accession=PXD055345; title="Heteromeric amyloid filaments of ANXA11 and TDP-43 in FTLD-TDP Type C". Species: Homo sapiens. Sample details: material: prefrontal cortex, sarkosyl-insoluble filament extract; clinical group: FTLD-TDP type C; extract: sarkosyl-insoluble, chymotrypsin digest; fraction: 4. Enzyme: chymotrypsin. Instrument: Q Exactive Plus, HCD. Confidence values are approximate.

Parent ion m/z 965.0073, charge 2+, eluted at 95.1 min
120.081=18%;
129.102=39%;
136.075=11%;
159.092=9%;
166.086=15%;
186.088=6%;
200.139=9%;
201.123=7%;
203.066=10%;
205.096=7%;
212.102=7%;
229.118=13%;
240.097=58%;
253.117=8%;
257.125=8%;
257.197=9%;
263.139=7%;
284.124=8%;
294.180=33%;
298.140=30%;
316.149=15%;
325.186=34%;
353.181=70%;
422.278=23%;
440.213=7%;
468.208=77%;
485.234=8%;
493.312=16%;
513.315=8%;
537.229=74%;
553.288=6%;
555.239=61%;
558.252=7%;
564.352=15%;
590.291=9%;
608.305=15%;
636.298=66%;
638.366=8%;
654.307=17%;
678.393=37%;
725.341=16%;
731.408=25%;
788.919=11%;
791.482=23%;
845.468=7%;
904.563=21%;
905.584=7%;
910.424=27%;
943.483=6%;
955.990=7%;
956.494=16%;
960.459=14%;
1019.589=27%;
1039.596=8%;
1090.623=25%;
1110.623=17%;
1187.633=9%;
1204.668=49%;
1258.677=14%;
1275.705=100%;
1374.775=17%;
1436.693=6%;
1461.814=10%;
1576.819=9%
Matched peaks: y1 +F = 166.086; y2 +K = 294.180; y3 +K = 422.278; y4 +A = 493.312; y5 +A = 564.352; y6 +N = 678.393; y7 +I = 791.482; y8 +I = 904.563; y9 +D = 1019.589; y10 +A = 1090.623; y11 +N = 1204.668; y12 +A = 1275.705; y13 +V = 1374.775; y14 +S = 1461.814; y14(2+) = 731.408; y15 +D = 1576.819; y15(2+) = 788.919; y16(2+) +I = 845.468; b2 +(pyro)-QQ = 240.097; b3 +I = 353.181; b4 +D = 468.208; b5 +S = 555.239; b6 +V = 654.307; b7 +A = 725.341; b9 +NA = 910.424; b14 = 1436.693; y11-NH3 = 1187.633; y12-NH3 = 1258.677; b5-H2O = 537.229; b6-H2O = 636.298; a2 = 212.102; a3 = 325.186; a4 = 440.213; parent-H2O(2+) = 955.990; parent-NH3(2+) = 956.494; int. AN = 186.088; int. AK = 200.139; int. ID-CO = 201.123; int. DS = 203.066; int. ID = 229.118; int. ANA = 257.125; int. KK = 257.197; int. IDS-H2O = 298.140; int. IDS = 316.149; imm. F = 120.081
Sequences that fit: {"(pyro)-QQIDSVANADIINAAKKF": "99%"}
Modifications: cyclisation to pyroglutamate on the N-terminus
Theoretical neutral mass: 1928.0003 Da
Precursor mass error: -0.2 ppm
Intensity explained: 85%
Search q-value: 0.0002
Protein match: Cytochrome b-c1 complex subunit 2, mitochondrial (UQCRC2, P22695)
Position in protein: 414-431
Protein's organism: Homo sapiens
Order not shown by the fragments: Q1-Q2